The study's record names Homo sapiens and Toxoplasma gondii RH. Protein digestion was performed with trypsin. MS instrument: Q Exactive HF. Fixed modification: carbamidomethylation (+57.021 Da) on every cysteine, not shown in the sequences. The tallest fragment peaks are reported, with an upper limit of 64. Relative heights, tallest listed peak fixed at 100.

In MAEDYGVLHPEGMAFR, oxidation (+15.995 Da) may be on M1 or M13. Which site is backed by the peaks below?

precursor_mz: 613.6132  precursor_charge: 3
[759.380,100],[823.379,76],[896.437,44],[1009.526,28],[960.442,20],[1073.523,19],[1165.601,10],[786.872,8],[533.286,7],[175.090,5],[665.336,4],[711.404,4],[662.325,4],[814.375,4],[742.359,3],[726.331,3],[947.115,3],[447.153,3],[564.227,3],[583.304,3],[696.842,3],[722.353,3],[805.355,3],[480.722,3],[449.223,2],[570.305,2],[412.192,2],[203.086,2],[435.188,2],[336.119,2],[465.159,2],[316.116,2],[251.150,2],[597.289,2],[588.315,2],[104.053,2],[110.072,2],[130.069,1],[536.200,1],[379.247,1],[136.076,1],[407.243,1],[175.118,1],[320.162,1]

MAEDYGVLHPEGM[Oxidation]AFR, with M13 as the site. It is M13, and not M1, that fits y(7) at 823.379, y(8) at 960.442 and y(9) at 1073.523.

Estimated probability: 99%
Labelled peaks: 104.053 immonium M | 110.072 immonium H | 136.076 immonium Y | 175.090 a(2) | 175.118 y(1) | 203.086 b(2) | 316.116 int(AED) | 320.162 int(YGV) | 336.119 int(DYG) | 407.243 int(GVLH) | 412.192 y(7)++ | 435.188 int(DYGV) | 447.153 b(4) | 480.722 y(8)++ | 533.286 y(5)-CH4SO | 597.289 y(5) | 662.325 y(6)-CH4SO | 696.842 y(12)++ | 726.331 y(6) | 759.380 y(7)-CH4SO | 805.355 y(7)-H2O | 823.379 y(7) | 896.437 y(8)-CH4SO | 960.442 y(8) | 1009.526 y(9)-CH4SO | 1073.523 y(9)